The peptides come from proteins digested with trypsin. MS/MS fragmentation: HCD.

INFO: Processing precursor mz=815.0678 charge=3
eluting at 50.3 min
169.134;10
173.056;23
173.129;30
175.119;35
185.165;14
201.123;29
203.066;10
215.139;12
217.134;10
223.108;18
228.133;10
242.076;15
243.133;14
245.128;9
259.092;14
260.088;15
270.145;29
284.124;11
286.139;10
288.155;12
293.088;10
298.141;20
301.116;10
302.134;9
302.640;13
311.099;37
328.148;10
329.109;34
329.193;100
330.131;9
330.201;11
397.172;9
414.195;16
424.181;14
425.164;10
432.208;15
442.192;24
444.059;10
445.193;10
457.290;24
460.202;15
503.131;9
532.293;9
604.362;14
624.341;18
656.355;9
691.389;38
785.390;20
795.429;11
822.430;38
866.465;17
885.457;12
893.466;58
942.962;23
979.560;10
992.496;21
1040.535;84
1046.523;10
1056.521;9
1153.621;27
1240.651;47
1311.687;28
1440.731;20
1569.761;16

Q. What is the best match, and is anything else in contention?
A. GDSSLVDSIEEASLFAMSFKPGR
Probability: 99%

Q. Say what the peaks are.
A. {"y1": 175.119, "y3": 329.193, "y4": 457.290, "y5": 604.362, "y6": 691.389, "y7": 822.430, "y8": 893.466, "y9": 1040.535, "y10": 1153.621, "y11": 1240.651, "y12": 1311.687, "y13": 1440.731, "y14": 1569.761, "y14(2+)": 785.390, "y17(2+)": 942.962, "y18(2+)": 992.496, "b2": 173.056, "b3": 260.088, "b5": 460.202, "b3-H2O": 242.076, "b4-H2O": 329.109, "b5-H2O": 442.192, "a5": 432.208, "internal-SL-CO": 173.129, "internal-SL": 201.123, "internal-DS": 203.066, "internal-IE-CO": 215.139, "internal-IE": 243.133, "internal-EE": 259.092, "internal-SSL-H2O": 270.145, "internal-VDS-H2O": 284.124, "internal-SSL": 288.155, "internal-VDS": 302.134, "internal-EEA": 330.131, "internal-DSIE": 445.193}

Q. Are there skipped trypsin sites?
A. Count: 0.

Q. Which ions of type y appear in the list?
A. y1, y3, y4, y5, y6, y7, y8, y9, y10, y11, y12, y13, y14, y17 and y18.